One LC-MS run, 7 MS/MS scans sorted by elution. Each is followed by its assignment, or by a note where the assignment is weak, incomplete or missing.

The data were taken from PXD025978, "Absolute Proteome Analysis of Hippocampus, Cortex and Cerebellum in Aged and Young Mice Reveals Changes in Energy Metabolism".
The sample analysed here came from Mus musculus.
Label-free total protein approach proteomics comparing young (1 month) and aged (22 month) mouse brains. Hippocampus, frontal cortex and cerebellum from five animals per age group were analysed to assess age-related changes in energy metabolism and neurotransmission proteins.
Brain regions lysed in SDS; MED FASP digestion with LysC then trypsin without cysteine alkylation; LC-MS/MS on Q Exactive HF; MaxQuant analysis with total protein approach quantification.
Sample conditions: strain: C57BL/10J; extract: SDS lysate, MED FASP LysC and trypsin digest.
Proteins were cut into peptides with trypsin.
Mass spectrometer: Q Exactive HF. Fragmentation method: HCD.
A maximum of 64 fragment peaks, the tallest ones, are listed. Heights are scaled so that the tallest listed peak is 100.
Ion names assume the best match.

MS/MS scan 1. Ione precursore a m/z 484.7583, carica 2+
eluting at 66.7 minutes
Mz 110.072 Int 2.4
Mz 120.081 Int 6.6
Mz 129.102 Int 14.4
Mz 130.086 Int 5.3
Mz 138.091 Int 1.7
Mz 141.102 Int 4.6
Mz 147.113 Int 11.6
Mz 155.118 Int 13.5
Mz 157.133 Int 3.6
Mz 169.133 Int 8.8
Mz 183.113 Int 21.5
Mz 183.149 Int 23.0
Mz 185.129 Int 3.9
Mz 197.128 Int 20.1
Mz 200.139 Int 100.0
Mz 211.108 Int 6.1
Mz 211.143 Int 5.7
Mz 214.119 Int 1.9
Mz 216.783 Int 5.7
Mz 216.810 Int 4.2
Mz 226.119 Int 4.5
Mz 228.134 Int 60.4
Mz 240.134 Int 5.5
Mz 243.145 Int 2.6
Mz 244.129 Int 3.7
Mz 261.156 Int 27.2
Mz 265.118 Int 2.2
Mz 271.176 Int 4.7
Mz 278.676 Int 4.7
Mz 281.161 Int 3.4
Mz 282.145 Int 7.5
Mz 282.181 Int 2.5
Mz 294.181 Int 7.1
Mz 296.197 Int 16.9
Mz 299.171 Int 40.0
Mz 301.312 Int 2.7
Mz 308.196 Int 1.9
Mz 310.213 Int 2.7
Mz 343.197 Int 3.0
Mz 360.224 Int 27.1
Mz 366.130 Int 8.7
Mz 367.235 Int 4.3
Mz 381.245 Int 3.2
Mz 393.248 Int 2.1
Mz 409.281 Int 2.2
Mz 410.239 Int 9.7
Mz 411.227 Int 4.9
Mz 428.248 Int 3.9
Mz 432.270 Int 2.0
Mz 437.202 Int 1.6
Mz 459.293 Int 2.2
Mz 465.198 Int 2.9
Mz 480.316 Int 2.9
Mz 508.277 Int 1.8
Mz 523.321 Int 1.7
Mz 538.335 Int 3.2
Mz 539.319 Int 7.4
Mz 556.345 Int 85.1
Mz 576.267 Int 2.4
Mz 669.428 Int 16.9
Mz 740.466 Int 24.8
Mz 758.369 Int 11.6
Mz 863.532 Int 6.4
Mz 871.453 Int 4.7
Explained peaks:
| m/z | ion |
|---|---|
| 147.113 | y1 |
| 294.181 | y2 |
| 393.248 | y3 |
| 508.277 | y4 |
| 758.369 | y6 |
| 871.453 | y7 |
| 211.143 | b2 |
| 576.267 | b5 |
| 129.102 | y1-H2O |
| 130.086 | y1-NH3 |
| 183.149 | a2 |
| 120.081 | immonium F |
Candidate: PISYDVFK
Est. probability: 85%
Calculated mass: 967.5015 Da
Protein match: Diacylglycerol kinase gamma (Dgkg, Q91WG7)
Measured neutral mass: 967.502 Da

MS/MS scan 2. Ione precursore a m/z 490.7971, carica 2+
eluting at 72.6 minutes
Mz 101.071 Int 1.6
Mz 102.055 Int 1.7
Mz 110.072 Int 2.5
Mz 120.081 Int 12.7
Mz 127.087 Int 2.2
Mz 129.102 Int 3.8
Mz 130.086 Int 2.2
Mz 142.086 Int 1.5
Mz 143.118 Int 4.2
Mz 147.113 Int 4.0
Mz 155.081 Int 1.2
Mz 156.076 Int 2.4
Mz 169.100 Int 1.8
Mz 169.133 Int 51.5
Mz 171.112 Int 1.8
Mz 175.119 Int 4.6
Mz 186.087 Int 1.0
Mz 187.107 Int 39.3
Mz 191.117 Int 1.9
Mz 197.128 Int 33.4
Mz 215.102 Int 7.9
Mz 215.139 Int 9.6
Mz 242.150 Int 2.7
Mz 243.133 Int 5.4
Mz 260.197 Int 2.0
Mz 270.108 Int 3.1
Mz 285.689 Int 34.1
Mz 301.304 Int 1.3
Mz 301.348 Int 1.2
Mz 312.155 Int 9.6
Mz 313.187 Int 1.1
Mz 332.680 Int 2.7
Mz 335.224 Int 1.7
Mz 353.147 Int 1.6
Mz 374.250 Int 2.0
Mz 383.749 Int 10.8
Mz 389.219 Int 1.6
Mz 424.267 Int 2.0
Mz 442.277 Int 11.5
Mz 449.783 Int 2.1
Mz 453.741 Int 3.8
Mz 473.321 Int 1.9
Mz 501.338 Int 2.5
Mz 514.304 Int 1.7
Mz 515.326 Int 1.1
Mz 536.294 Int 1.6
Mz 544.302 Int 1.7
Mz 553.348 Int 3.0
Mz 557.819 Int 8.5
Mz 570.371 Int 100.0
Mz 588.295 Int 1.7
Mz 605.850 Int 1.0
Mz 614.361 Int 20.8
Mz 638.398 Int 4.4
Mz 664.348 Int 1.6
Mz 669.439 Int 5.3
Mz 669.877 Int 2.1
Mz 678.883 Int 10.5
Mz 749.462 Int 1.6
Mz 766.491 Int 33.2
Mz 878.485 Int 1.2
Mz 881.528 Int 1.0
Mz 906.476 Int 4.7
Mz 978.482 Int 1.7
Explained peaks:
| m/z | ion |
|---|---|
| 147.113 | y1 |
| 374.250 | y3 |
| 473.321 | y4 |
| 570.371 | y5 |
| 285.689 | y5^2+ |
| 669.439 | y6 |
| 335.224 | y6^2+ |
| 766.491 | y7 |
| 383.749 | y7^2+ |
| 215.102 | b2 |
| 312.155 | b3 |
| 129.102 | y1-H2O |
| 130.086 | y1-NH3 |
| 553.348 | y5-NH3 |
| 749.462 | y7-NH3 |
| 187.107 | a2 |
| 143.118 | internal VA-CO |
| 169.133 | internal VP-CO |
| 171.112 | internal VA |
| 197.128 | internal VP |
| 424.267 | internal PVAR |
Candidate: DVPVPVARK
Est. probability: 99%
Calculated mass: 979.5815 Da
Protein match: Dynamin-1-like protein (Dnm1l, Q8K1M6)
Measured neutral mass: 979.580 Da

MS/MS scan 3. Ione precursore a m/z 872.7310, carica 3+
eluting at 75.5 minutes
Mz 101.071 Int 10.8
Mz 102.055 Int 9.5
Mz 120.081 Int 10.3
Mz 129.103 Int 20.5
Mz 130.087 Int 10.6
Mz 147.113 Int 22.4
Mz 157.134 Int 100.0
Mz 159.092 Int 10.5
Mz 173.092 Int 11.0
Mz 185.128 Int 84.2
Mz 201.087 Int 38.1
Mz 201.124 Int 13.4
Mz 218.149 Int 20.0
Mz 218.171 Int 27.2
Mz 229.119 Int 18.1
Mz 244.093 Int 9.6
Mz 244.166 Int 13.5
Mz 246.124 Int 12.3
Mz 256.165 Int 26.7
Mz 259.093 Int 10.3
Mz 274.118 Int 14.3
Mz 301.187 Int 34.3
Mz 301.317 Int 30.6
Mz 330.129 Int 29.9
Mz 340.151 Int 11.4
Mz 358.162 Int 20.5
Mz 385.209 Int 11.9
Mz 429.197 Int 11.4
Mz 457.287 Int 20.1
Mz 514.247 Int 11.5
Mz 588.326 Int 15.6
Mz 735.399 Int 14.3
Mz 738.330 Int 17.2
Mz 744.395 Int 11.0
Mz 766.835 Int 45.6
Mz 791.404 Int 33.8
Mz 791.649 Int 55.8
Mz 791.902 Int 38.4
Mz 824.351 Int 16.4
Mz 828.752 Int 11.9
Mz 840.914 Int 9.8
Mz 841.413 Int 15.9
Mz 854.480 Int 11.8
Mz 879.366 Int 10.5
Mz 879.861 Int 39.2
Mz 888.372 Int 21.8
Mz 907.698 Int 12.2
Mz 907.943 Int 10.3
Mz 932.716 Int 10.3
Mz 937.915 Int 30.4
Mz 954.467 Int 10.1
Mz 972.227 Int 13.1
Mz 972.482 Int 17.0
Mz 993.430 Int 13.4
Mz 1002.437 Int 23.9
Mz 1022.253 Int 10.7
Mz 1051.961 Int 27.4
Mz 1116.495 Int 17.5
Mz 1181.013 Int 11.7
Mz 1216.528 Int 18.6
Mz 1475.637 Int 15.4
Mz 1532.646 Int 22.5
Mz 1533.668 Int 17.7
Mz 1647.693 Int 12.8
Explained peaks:
| m/z | ion |
|---|---|
| 147.113 | y1 |
| 301.187 | y3 |
| 457.287 | y4 |
| 588.326 | y5 |
| 735.399 | y6 |
| 1475.637 | y13 |
| 738.330 | y13^2+ |
| 1532.646 | y14 |
| 766.835 | y14^2+ |
| 1647.693 | y15 |
| 824.351 | y15^2+ |
| 888.372 | y16^2+ |
| 937.915 | y17^2+ |
| 1002.437 | y18^2+ |
| 1051.961 | y19^2+ |
| 1116.495 | y20^2+ |
| 1181.013 | y21^2+ |
| 1216.528 | y22^2+ |
| 185.128 | b2 |
| 256.165 | b3 |
| 385.209 | b4 |
| 514.247 | b5 |
| 129.103 | y1-H2O |
| 130.087 | y1-NH3 |
| 879.366 | y16-H2O^2+ |
| 879.861 | y16-NH3^2+ |
| 993.430 | y18-H2O^2+ |
| 157.134 | a2 |
| 173.092 | internal AE-CO |
| 201.087 | internal AE |
| 201.124 | internal EV-CO |
| 229.119 | internal EV |
| 244.093 | internal QD |
| 259.093 | internal EE |
| 330.129 | internal AEE |
| 340.151 | internal EEV-H2O |
| 358.162 | internal EEV |
| 429.197 | internal AEEV |
| 101.071 | immonium Q |
| 102.055 | immonium E |
| 120.081 | immonium F |
Candidate: ALAEEVEVQDGPND(-h2o)DGEMFMRPGK
Est. probability: 35%
Other candidates: ALAEEVEVQDGPNDD(-h2o)GEMFMRPGK 35%; ALAEEVEVQDGPNDDGE(-h2o)MFMRPGK 15%
Protein match: Cytochrome c1, heme protein, mitochondrial (Cyc1, Q9D0M3)
Measured neutral mass: 2615.171 Da

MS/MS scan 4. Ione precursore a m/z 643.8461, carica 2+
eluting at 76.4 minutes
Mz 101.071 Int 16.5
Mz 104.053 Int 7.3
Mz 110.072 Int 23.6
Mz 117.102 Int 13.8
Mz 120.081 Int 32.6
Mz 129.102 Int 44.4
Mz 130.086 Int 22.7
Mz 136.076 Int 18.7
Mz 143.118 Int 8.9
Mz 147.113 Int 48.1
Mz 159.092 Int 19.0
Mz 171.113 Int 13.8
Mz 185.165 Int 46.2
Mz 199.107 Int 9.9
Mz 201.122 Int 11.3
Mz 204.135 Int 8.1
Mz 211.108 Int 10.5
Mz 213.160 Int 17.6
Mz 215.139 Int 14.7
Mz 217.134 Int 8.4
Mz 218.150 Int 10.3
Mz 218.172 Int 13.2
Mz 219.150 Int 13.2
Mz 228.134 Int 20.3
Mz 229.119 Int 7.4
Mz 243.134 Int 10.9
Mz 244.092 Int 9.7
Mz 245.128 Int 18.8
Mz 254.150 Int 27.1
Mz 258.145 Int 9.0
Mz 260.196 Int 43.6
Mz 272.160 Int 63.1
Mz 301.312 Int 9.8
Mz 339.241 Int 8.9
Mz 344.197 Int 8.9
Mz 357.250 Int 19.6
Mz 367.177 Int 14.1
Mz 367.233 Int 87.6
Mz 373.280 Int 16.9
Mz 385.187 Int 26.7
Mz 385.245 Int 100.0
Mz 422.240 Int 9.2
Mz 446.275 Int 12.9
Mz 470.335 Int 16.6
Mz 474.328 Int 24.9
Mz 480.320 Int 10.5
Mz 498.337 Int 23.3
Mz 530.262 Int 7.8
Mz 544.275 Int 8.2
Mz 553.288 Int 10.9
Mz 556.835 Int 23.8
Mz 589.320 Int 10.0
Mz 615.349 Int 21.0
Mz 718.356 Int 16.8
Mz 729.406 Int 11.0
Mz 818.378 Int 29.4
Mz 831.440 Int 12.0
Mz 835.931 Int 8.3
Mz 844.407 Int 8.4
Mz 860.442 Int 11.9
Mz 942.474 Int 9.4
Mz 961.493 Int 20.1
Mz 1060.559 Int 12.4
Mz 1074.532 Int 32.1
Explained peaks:
| m/z | ion |
|---|---|
| 147.113 | y1 |
| 589.320 | y5 |
| 718.356 | y6 |
| 831.440 | y7 |
| 1074.532 | y9 |
| 213.160 | b2 |
| 129.102 | y1-H2O |
| 130.086 | y1-NH3 |
| 258.145 | y2-H2O |
| 942.474 | y8-NH3 |
| 185.165 | a2 |
| 101.071 | immonium Q |
Candidate: VLDQIEAELEK
Est. probability: 99%
Calculated mass: 1285.6765 Da
Protein match: Ganglioside-induced differentiation-associated protein 1-like 1 (Gdap1l1, Q8VE33)
Measured neutral mass: 1285.678 Da

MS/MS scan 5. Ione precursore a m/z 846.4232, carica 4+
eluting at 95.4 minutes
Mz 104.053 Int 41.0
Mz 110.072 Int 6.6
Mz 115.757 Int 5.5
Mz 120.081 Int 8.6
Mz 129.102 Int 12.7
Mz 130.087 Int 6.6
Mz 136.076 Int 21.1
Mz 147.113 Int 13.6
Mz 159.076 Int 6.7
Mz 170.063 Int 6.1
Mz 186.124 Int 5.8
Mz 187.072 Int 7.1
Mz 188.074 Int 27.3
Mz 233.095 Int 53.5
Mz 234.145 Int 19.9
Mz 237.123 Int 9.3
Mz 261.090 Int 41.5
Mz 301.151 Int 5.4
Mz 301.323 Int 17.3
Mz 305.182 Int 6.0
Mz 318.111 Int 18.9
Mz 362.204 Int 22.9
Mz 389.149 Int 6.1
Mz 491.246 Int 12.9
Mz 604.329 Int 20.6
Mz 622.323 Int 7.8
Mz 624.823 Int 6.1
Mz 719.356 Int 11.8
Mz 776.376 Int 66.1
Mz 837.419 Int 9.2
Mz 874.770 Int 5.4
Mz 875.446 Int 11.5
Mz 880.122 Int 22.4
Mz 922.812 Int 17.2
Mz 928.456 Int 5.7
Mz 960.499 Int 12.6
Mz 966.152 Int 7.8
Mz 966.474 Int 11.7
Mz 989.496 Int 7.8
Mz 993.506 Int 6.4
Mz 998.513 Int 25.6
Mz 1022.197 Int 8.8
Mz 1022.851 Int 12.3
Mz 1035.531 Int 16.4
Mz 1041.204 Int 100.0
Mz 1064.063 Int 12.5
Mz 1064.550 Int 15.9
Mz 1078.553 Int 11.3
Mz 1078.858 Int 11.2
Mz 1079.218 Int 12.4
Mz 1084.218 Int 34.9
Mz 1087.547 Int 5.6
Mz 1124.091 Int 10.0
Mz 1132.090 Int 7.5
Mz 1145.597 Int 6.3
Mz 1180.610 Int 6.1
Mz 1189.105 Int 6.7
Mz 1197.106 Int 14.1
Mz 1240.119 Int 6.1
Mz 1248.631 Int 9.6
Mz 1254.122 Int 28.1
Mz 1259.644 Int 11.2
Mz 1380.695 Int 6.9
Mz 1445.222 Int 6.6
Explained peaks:
| m/z | ion |
|---|---|
| 147.113 | y1 |
| 234.145 | y2 |
| 305.182 | y3 |
| 362.204 | y4 |
| 491.246 | y5 |
| 604.329 | y6 |
| 719.356 | y7 |
| 776.376 | y8 |
| 875.446 | y9 |
| 989.496 | y10 |
| 880.122 | y24^3+ |
| 922.812 | y25^3+ |
| 960.499 | y26^3+ |
| 998.513 | y27^3+ |
| 1022.197 | y28^3+ |
| 1041.204 | y29^3+ |
| 1084.218 | y30^3+ |
| 261.090 | b2 |
| 318.111 | b3 |
| 389.149 | b4 |
| 1064.063 | b19^2+ |
| 1145.597 | b20^2+ |
| 1197.106 | b21^2+ |
| 1254.122 | b22^2+ |
| 129.102 | y1-H2O |
| 130.087 | y1-NH3 |
| 237.123 | y5-H2O^2+ |
| 233.095 | a2 |
| 159.076 | internal AS |
| 187.072 | internal EG |
| 104.053 | immonium M |
| 136.076 | immonium Y |
Candidate: MEGANIQPNRVTYQRLIAAYCNVGDIEGASK with an M+1 precursor
Est. probability: 99%
Calculated mass: 3380.6605 Da
Protein match: Leucine-rich PPR motif-containing protein, mitochondrial (Lrpprc, Q6PB66)
Measured neutral mass: 3381.664 Da (M+1 peak)

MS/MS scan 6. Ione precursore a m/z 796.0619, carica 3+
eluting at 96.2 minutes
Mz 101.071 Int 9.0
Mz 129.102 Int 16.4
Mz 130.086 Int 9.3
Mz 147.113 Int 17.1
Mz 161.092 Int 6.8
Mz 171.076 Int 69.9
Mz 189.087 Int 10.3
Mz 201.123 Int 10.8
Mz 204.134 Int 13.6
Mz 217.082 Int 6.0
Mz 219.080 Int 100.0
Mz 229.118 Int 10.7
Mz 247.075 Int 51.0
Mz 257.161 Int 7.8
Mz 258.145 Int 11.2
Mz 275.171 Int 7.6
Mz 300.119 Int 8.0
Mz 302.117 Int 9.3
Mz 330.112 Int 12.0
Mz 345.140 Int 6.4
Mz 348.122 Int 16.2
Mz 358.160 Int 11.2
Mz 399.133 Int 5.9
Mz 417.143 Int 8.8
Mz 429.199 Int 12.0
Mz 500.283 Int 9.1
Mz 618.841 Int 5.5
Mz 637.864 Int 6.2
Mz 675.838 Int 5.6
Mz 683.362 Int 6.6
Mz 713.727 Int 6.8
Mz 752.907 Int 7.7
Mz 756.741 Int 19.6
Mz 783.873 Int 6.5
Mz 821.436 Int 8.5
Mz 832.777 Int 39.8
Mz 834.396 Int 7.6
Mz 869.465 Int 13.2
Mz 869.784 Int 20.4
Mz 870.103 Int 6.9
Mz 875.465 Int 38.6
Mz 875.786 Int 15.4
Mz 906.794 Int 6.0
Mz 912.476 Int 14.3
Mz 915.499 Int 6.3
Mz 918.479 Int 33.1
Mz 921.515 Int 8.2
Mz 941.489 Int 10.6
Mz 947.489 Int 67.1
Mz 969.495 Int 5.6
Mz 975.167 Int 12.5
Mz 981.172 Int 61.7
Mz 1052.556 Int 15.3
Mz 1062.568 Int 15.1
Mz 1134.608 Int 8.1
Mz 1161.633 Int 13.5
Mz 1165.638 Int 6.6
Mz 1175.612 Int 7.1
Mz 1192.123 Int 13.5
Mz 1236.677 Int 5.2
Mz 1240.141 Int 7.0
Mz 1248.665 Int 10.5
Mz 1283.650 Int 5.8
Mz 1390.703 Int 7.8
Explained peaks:
| m/z | ion |
|---|---|
| 147.113 | y1 |
| 189.087 | y3^2+ |
| 229.118 | b2 |
| 358.160 | b3 |
| 429.199 | b4 |
| 1390.703 | b12 |
| 969.495 | b17^2+ |
| 129.102 | y1-H2O |
| 130.086 | y1-NH3 |
| 201.123 | a2 |
| 101.071 | immonium Q |
Candidate: DLEALMLDRSFVGKQFSAN(deam)DK with an M+1 precursor
Est. probability: 40%
Other candidates: DLEALMLDRSFVGKQ(deam)FSANDK with an M+1 precursor 10%
Measured neutral mass: 2385.164 Da (M+1 peak)

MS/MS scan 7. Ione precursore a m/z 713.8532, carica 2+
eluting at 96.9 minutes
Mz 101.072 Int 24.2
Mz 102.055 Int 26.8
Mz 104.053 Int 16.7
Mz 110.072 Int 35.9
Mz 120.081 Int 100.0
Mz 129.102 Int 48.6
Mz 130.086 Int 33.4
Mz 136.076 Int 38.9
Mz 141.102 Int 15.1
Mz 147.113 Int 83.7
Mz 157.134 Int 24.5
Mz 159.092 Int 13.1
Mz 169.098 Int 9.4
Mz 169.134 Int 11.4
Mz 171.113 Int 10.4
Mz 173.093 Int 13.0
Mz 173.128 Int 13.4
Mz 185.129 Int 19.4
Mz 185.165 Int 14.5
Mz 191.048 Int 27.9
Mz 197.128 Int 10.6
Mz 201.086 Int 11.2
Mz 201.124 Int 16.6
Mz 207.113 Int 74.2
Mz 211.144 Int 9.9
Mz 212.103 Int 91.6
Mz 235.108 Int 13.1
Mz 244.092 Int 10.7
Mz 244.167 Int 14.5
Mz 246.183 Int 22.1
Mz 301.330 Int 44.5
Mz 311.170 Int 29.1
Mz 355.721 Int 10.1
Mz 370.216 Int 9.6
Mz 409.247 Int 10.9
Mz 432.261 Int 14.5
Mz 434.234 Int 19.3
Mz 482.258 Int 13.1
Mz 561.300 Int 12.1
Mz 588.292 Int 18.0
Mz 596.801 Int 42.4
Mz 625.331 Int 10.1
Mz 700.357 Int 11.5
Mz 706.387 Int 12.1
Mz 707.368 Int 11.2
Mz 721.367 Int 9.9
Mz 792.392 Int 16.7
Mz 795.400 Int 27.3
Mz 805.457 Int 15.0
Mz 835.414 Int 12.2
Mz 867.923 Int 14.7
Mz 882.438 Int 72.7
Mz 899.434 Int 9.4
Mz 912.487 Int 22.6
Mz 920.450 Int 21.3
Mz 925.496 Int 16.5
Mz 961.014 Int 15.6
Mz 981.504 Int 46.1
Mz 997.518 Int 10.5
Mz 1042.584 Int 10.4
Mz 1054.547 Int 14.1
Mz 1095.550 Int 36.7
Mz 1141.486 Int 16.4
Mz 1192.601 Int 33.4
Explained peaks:
| m/z | ion |
|---|---|
| 147.113 | y1 |
| 246.183 | y2 |
| 432.261 | y3 |
| 561.300 | y4 |
| 795.400 | y6 |
| 882.438 | y7 |
| 981.504 | y8 |
| 1095.550 | y9 |
| 1192.601 | y10 |
| 596.801 | y10^2+ |
| 235.108 | b2 |
| 129.102 | y1-H2O |
| 130.086 | y1-NH3 |
| 588.292 | y10-NH3^2+ |
| 207.113 | a2 |
| 212.103 | internal PN |
| 311.170 | internal PNV |
| 102.055 | immonium E |
| 120.081 | immonium F |
| 159.092 | immonium W |
Candidate: SFPNVSSFEWVK
Est. probability: 99%
Calculated mass: 1425.6929 Da
Protein match: Prolyl endopeptidase-like (Prepl, Q8C167)
Measured neutral mass: 1425.692 Da